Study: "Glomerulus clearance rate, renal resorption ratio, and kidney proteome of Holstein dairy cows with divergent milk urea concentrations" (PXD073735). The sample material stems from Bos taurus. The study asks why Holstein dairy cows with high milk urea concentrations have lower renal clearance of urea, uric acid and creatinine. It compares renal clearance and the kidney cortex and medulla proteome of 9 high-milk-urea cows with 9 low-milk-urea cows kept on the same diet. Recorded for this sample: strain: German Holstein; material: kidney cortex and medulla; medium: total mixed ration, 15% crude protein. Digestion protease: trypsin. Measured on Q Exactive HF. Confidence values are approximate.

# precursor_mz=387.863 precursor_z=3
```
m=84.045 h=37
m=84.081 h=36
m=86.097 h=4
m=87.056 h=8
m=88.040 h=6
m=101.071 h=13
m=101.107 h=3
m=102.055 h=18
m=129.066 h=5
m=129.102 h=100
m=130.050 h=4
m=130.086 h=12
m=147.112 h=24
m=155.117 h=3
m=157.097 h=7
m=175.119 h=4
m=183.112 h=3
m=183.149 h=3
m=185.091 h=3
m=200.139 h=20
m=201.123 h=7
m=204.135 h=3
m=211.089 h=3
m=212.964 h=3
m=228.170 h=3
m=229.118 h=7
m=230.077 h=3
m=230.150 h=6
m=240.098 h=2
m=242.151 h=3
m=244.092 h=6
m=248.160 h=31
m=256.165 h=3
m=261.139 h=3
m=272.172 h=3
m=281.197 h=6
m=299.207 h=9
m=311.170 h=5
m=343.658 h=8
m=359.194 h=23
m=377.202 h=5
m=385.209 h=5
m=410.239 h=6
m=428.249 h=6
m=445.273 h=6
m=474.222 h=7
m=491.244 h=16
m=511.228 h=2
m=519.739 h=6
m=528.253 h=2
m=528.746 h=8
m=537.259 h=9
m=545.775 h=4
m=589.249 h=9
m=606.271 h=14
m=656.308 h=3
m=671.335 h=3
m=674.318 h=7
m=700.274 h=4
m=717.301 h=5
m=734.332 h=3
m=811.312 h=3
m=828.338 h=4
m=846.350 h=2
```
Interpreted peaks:
m/z 147.112: y1
m/z 248.160: y2
m/z 377.202: y3
m/z 491.244: y4
m/z 606.271: y5
m/z 734.332: y6
m/z 545.775: y9++
m/z 200.139: b2
m/z 299.207: b3
m/z 428.249: b4
m/z 671.335: b6
m/z 129.102: y1-H2O
m/z 130.086: y1-NH3
m/z 230.150: y2-H2O
m/z 359.194: y3-H2O
m/z 474.222: y4-NH3
m/z 589.249: y5-NH3
m/z 717.301: y6-NH3
m/z 846.350: y7-NH3
m/z 537.259: y9-NH3++
m/z 183.112: b2-NH3
m/z 281.197: b3-H2O
m/z 410.239: b4-H2O
m/z 84.045: immonium E-H2O
m/z 84.081: immonium K-NH3
m/z 87.056: immonium N
m/z 88.040: immonium D
m/z 101.071: immonium Q
m/z 101.107: immonium K
m/z 102.055: immonium E
Top candidate: AKVEQDNETK, 99%
Modified residues: none
Molecular formula: C47H80N14O20
Explained intensity: 75%
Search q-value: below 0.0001
Protein match: Serine beta-lactamase-like protein LACTB, mitochondrial (LACTB, P83095)
Organism: Bos taurus
Neutral mass: 1160.567 Da
Stretches of unproven order: none